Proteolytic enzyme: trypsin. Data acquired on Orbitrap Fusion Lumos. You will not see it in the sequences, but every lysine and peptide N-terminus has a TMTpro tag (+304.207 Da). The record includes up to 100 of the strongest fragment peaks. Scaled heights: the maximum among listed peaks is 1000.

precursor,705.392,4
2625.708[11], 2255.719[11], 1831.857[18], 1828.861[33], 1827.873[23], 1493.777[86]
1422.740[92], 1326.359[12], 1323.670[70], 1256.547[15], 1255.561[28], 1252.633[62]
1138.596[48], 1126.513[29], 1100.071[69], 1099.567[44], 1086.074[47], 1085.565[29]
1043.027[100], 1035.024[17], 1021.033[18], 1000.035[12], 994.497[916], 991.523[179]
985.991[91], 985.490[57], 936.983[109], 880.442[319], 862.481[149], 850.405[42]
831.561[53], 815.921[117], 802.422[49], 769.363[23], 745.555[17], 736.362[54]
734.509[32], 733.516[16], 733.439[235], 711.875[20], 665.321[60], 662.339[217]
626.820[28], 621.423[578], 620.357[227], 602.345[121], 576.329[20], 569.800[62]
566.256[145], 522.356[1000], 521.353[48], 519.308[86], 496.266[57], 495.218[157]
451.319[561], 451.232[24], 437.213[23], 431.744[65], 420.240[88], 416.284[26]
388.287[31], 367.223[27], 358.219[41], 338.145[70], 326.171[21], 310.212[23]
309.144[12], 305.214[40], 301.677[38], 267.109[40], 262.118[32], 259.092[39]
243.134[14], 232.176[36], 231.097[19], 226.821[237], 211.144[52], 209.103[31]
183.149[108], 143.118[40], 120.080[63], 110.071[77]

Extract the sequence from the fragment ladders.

With a charge of 4+, the precursor at m/z 705.392 amounts to 2817.539 Da as a neutral molecule.

y ladder, read from the C-terminal end, beginning with water plus a proton (19.018):
y1 451.319: +432.301 = K(+304.21)
y2 522.356: +71.037 = A
y3 621.423: +99.067 = V
y4 734.509: +113.086 = L/I
y5 831.561: +97.052 = P
From the final y ion to the whole peptide (MH+): 1986.99 = an unread stretch

In the b series, reading runs from the N-terminus and begins at a proton (1.007):
b1 420.240: +419.233 = D with the terminal +304.21
b2 519.308: +99.068 = V
b3 620.357: +101.049 = T
b4 733.439: +113.082 = L/I
b5 862.481: +129.042 = E
b6 991.523: +129.042 = E
b7 1138.596: +147.073 = F
b8 1252.633: +114.037 = N
b9 1323.670: +71.037 = A
b10 1422.740: +99.070 = V
b11 1493.777: +71.037 = A

From b 1493.777, y 831.561 and the neutral mass: 494.22 = an unread stretch

Reading, N- to C-terminus: DVTLEEFNAVA<gap 494.22>PLVAK (unresolved stretches are given as masses). I and L are not distinguished.

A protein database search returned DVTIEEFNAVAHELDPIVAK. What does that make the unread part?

The gap of 494.22 is HELD, calculated 494.213.
Total: 2817.541 Da calculated, 2817.539 Da from the precursor.

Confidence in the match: near certain, 99%
Fragment annotation: 451.319 y1 +K; 522.356 y2 +A; 621.423 y3 +V; 734.509 y4 +I; 831.561 y5 +P; 416.284 y5²⁺; 420.240 b1 +D; 519.308 b2 +V; 620.357 b3 +T; 733.439 b4 +I; 862.481 b5 +E; 991.523 b6 +E; 1138.596 b7 +F; 1252.633 b8 +N; 1323.670 b9 +A; 1422.740 b10 +V; 1493.777 b11 +A; 815.921 b12²⁺ +H; 880.442 b13²⁺ +E; 936.983 b14²⁺ +L; 994.497 b15²⁺ +D; 1043.027 b16²⁺ +P; 1099.567 b17²⁺ +I; 602.345 b3-H2O; 985.490 b15-H2O²⁺; 985.991 b15-NH3²⁺; 183.149 int. PI-CO; 209.103 int. AH; 211.144 int. PI; 231.097 int. EE-CO; 243.134 int. IE; 259.092 int. EE; 262.118 int. FN; 267.109 int. HE; 310.212 int. PIV; 326.171 int. LDP; 338.145 int. AHE; 437.213 int. VAHE; 495.218 int. HELD; 110.071 immonium H; 120.080 immonium F; 305.214 cleaved tag; 1100.071 b17²⁺ isotope